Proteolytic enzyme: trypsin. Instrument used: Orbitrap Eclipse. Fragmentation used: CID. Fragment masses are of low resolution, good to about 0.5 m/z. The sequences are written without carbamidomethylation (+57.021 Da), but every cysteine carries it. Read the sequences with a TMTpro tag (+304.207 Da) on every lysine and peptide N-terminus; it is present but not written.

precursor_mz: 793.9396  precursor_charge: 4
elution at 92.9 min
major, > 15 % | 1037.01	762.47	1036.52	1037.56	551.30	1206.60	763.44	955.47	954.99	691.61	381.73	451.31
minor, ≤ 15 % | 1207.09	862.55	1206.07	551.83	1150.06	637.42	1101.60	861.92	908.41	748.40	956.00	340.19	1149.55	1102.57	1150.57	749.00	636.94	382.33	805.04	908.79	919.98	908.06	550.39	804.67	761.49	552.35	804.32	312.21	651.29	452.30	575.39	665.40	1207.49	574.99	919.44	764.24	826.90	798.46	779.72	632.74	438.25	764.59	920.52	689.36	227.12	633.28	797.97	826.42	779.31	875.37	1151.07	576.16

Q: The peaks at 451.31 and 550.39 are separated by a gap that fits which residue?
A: Between the peaks lies a gap of 99.08, matching valine (V), for which the residue mass is 99.07.

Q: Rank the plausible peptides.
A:
#1 AILADAGLTHDLVGADAYPEIPDVK [0.99]

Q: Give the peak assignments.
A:
| m/z | ion |
|---|---|
| 1037.01 | b18 2+ |
| 762.47 | y4 |
| 551.30 | y7 2+ |
| 1206.60 | b21 2+ |
| 763.44 | y4 M+1 |
| 955.47 | b17 2+ |
| 381.73 | y4 2+ |
| 451.31 | y1 |
| 1150.06 | b20 2+ |
| 1101.60 | y7 |
| 861.92 | b15 2+ |
| 748.40 | b12 2+ |
| 1102.57 | y7 M+1 |
| 550.39 | y2 |
| 761.49 | y11 2+ |
| 452.30 | y1 M+1 |
| 665.40 | y3 |
| 919.44 | b16 2+ |
| 438.25 | y5 2+ |

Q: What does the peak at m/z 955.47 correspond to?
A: At m/z 955.47: b17 2+, corresponding to the first 17 residues (AILADAGLTHDLVGADA), charge 2+.